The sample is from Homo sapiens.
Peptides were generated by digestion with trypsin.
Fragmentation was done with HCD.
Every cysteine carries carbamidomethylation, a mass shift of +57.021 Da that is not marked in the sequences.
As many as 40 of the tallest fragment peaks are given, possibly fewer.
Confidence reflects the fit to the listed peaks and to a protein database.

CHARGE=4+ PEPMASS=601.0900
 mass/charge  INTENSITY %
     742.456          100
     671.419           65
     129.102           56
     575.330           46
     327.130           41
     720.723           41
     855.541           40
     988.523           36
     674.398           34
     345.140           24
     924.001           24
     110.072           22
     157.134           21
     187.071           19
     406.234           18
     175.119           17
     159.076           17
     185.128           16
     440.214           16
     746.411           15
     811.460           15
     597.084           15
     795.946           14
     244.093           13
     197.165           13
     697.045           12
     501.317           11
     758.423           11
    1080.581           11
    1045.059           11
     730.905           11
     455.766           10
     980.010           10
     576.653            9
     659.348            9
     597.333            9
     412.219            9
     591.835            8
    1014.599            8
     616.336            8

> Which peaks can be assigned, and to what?
110.07 → imm H
157.13 → int(IA-CO)
175.12 → y1+
185.13 → int(IA)
406.23 → y6++
455.77 → y7++
575.33 → y4+
576.65 → b15+++
616.34 → y15+++
659.35 → y16+++
674.40 → y5+
697.05 → y17+++
720.72 → y18+++
730.91 → y12++
746.41 → b13++
758.42 → y19+++
795.95 → b14++
811.46 → y6+
924.00 → y15++
980.01 → y16-NH3++
988.52 → y16++
1045.06 → y17++
1080.58 → y18++

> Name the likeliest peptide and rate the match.
* KIALETERPPQVEVHVWTIR (99%)

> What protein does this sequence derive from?
Chordin-like protein 1 (CHRDL1, Q9BU40), residues 363 to 382.

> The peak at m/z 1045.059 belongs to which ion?
The peak at m/z 1045.059 is y17++: the last 17 residues (LETERPPQVEVHVWTIR), charge 2+.